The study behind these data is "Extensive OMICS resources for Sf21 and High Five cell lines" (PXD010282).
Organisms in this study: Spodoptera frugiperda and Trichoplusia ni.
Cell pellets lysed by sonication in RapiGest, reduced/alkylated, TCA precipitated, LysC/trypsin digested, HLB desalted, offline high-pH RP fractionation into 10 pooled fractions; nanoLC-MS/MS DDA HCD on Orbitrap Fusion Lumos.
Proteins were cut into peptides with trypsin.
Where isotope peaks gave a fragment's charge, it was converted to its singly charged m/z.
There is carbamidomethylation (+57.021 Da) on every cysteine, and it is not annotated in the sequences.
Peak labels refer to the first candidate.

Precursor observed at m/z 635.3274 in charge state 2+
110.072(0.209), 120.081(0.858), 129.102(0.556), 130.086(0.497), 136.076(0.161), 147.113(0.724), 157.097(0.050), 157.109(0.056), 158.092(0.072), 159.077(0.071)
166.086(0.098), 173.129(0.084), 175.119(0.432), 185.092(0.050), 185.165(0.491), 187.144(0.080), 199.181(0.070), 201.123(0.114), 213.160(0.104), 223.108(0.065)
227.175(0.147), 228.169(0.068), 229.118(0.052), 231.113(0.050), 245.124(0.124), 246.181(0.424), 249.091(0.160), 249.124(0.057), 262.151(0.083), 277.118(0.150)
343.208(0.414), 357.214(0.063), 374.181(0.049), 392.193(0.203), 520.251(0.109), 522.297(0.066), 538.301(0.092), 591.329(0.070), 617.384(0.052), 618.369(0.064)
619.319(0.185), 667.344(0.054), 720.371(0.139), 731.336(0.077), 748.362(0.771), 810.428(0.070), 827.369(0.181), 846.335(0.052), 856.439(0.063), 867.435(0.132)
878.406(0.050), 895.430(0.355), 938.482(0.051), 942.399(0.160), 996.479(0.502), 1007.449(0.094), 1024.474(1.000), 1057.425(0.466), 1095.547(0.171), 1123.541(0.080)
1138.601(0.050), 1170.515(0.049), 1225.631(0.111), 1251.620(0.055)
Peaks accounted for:
147.113: y_1+ +K
246.181: y_2+ +V
522.297: y_4+ +FE
520.251: b_4+
619.319: b_5+ +V
748.362: b_6+ +E
895.430: b_7+ +F
1024.474: b_8+ +E
1123.541: b_9+ +V
129.102: y_1-H2O+
130.086: y_1-NH3+
228.169: y_2-H2O+
357.214: y_3-H2O+
731.336: b_6-NH3+
878.406: b_7-NH3+
1007.449: b_8-NH3+
591.329: a_5+
720.371: a_6+
867.435: a_7+
996.479: a_8+
1095.547: a_9+
201.123: internal VE-CO
229.118: internal VE
249.124: internal EF-CO
277.118: internal EF
120.081: imm(F)
136.076: imm(Y)
Sequence: RAEYVEFEVK [almost certain]
Chemical formula: C58H88N14O18
Calculated monoisotopic mass: 1268.6401 Da
Precursor mass error: +0.1 ppm
Bonds covered: 6 of 9
Residues the ladder does not order: R1-Y4